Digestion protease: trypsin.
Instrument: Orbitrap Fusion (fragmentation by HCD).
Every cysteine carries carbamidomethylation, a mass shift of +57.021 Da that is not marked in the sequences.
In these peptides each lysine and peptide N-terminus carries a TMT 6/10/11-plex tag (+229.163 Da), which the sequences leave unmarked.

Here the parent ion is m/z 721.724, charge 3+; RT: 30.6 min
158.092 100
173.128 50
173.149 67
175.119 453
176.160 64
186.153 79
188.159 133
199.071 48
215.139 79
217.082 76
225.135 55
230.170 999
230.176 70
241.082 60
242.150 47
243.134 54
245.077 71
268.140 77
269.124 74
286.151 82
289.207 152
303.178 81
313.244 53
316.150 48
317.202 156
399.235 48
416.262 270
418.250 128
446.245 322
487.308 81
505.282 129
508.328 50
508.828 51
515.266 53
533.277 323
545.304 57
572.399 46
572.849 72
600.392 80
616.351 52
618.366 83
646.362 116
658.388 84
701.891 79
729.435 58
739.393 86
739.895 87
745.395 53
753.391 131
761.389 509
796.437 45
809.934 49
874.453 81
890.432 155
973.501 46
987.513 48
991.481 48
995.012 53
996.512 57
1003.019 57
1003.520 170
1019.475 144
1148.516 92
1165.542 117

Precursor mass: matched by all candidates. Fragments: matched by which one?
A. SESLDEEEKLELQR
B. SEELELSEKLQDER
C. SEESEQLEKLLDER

Best fit: A
Count of matched b and y ions: 19 for A, 4 for B and 4 for C.

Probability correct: 99%
Matched peaks: 175.119 = y1 +R, 303.178 = y2 +Q, 416.262 = y3 +L, 545.304 = y4 +E, 658.388 = y5 +L, 508.328 = y6(2+) +K, 572.849 = y7(2+) +E, 701.891 = y9(2+) +EE, 317.202 = b1 +S, 446.245 = b2 +E, 533.277 = b3 +S, 646.362 = b4 +L, 761.389 = b5 +D, 890.432 = b6 +E, 1019.475 = b7 +E, 1148.516 = b8 +E, 753.391 = b9(2+) +K, 809.934 = b10(2+) +L, 874.453 = b11(2+) +E, 158.092 = y1-NH3, 286.151 = y2-NH3, 399.235 = y3-NH3, 515.266 = b3-H2O, 289.207 = a1, 418.250 = a2, 505.282 = a3, 618.366 = a4, 991.481 = a7, 199.071 = internal ES-H2O, 215.139 = internal LE-CO, 217.082 = internal ES, 242.150 = internal LQ, 243.134 = internal LE, 245.077 = internal DE, 316.150 = internal SLD, 487.308 = internal EK, 600.392 = internal EKL, 616.351 = internal EEK, 729.435 = internal EEKL, 745.395 = internal EEEK, 230.170 = tag ion, 508.828 = y6(2+) 13C